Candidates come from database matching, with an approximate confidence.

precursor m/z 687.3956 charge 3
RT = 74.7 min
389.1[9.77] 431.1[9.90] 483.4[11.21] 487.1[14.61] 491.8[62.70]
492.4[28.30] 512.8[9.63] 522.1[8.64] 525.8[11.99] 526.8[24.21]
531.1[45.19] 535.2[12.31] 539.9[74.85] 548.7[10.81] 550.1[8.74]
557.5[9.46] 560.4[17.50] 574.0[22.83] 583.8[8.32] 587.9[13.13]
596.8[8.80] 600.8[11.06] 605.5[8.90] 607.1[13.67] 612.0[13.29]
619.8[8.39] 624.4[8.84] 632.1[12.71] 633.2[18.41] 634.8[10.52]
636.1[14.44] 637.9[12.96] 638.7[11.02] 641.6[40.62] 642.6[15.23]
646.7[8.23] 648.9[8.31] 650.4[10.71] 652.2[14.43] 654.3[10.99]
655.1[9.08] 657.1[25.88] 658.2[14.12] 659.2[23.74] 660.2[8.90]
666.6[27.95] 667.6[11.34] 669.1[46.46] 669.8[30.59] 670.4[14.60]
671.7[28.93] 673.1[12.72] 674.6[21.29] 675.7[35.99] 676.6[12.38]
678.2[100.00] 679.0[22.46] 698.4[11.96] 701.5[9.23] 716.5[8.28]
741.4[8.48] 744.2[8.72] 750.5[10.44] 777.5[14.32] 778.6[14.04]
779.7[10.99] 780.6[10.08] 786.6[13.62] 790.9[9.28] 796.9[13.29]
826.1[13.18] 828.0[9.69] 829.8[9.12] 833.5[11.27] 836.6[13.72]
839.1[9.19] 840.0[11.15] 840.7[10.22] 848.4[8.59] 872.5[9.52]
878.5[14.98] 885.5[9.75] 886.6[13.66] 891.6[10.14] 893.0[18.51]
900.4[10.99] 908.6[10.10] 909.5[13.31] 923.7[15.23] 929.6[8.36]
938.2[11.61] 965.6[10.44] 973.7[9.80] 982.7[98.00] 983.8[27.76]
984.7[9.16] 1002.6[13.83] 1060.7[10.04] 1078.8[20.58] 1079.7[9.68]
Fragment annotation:
y3 +IEK	389.1
y7	786.6
y8 +V	885.5
y9 +P	982.7
y9++	491.8
y17++	909.5
b7	750.5
b8 +Q	878.5
b10++ +LS	539.9
b12++ +PV	637.9
b13++ +G	666.6
b16++ +QVL	836.6
y9 iso1	983.8
Best candidate: EILSHGLQLSPVGQVLIEK - 50%; alternatively EILSHGLQLSPVGQVLLEK - 50%

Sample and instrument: Organism of origin: Clostridioides difficile 050-P50-2011. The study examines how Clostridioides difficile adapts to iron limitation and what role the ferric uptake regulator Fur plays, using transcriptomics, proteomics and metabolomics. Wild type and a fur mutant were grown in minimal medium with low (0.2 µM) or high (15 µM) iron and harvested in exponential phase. Sample details: material: cells (cytoplasmic proteome); genotype: wild type; treatment: high iron; dose: 15 µM iron; time: exponential growth phase; medium: Clostridium difficile minimal medium (CDMM). Digestion: trypsin. The measurements used LTQ Orbitrap Elite as the mass spectrometer and CID for fragmentation. Fragment masses are of low resolution, good to about 0.5 m/z.